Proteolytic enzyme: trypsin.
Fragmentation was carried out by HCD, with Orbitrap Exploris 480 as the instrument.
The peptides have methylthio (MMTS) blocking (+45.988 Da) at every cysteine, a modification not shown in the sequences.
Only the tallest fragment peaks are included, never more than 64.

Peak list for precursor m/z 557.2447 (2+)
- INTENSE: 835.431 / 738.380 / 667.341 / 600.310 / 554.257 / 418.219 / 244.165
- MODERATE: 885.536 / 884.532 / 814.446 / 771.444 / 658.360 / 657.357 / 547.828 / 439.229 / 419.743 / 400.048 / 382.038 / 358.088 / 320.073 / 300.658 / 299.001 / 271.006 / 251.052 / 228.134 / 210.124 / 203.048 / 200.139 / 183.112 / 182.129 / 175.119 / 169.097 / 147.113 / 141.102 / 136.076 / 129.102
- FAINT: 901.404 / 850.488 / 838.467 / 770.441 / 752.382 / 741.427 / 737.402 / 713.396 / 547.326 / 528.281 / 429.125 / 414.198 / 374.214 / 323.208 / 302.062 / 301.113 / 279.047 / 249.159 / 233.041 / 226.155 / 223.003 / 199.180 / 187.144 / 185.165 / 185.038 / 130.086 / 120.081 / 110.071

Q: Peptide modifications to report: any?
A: No reportable modification.

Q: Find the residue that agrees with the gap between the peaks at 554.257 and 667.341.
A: The distance between the peaks is 113.084, which fits the residue mass of leucine or isoleucine (L/I), 113.084.

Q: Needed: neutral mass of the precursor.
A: With 1.00728 as the proton mass, (m/z − 1.00728) × 2 = 1112.475 Da.

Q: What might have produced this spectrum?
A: {"ECPAIDYTR": "90%"}

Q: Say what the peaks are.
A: 136.076 = imm Y, 175.119 = y1, 251.052 = a2, 279.047 = b2, 358.088 = b3-H2O, 418.219 = y7^2, 429.125 = b4-H2O, 439.229 = y3, 554.257 = y4, 667.341 = y5, 738.380 = y6, 835.431 = y7
Probably mixed in: CCTLPEAQR, charge 2, m/z 556.72; its peaks: 299.001 = b2, 374.214 = y3, 400.048 = b3, 600.310 = y5, 713.396 = y6, 814.446 = y7